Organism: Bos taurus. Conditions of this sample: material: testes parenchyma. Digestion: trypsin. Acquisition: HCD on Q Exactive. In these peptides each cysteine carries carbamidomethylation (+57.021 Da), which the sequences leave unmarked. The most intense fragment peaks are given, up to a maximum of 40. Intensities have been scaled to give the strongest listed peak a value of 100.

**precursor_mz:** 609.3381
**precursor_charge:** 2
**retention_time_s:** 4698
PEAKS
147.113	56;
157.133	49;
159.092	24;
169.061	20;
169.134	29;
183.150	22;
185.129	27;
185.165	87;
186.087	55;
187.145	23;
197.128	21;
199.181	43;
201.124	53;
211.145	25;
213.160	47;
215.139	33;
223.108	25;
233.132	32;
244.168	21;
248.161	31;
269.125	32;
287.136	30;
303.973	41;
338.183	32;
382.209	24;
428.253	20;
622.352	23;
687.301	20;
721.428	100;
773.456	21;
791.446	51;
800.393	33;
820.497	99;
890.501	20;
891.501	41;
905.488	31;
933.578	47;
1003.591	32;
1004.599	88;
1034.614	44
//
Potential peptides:
* LAQNPLFWKT	0.90
Mods: none
Elemental formula: C59H88N14O14
Error: +1.0 ppm
Explained intensity: 14%
Backbone bonds with an ion: 4 of 9
Protein: Protein Hikeshi (HIKESHI, Q56JY0)
Species: Bos taurus
Measured neutral mass: 1216.662 Da
Residues the ladder does not order: L1-A2, P5-W8, K9-T10
What each peak is:
ion	m/z
y2+	248.161
y6+	791.446
y7+	905.488
b2+	185.129
a2+	157.133
W immonium	159.092